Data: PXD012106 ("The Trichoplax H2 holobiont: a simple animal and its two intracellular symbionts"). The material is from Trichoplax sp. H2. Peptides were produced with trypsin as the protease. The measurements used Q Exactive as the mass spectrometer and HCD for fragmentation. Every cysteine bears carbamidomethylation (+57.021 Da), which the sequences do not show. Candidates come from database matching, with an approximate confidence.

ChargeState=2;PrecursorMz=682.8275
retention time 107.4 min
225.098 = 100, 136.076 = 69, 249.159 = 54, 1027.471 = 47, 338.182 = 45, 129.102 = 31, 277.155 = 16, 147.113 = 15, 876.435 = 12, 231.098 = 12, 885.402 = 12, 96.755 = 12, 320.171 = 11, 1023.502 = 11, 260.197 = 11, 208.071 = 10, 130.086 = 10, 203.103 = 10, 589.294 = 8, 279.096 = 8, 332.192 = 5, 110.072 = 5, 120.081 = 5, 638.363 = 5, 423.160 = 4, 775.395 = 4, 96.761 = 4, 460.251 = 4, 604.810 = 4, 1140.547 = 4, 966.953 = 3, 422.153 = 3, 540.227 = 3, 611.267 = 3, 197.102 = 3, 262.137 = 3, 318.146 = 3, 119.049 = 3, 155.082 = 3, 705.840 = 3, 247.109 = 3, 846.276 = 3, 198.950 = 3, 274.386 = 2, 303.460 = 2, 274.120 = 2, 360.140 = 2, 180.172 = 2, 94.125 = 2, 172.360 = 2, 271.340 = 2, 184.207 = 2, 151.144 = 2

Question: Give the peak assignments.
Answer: 147.11 y1 +K, 262.14 y2 +D, 540.23 y4 +DY, 611.27 y5 +A, 1027.47 y9, 1140.55 y10 +L, 225.10 b2 +SH, 338.18 b3 +L, 129.10 y1-H2O, 130.09 y1-NH3, 320.17 b3-H2O, 197.10 a2, 155.08 PG internal, 279.10 DY internal, 318.15 PGY internal, 110.07 imm(H), 136.08 imm(Y)

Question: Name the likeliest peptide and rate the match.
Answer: SHLPGYVADYDK [0.99]

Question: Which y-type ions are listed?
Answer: y1, y2, y4, y5, y9 and y10.

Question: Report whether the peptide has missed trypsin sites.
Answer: The peptide contains none.

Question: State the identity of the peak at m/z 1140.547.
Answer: m/z 1140.547 corresponds to y10, i.e. the last 10 residues (LPGYVADYDK), charge 1+.

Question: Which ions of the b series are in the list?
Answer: b2 and b3.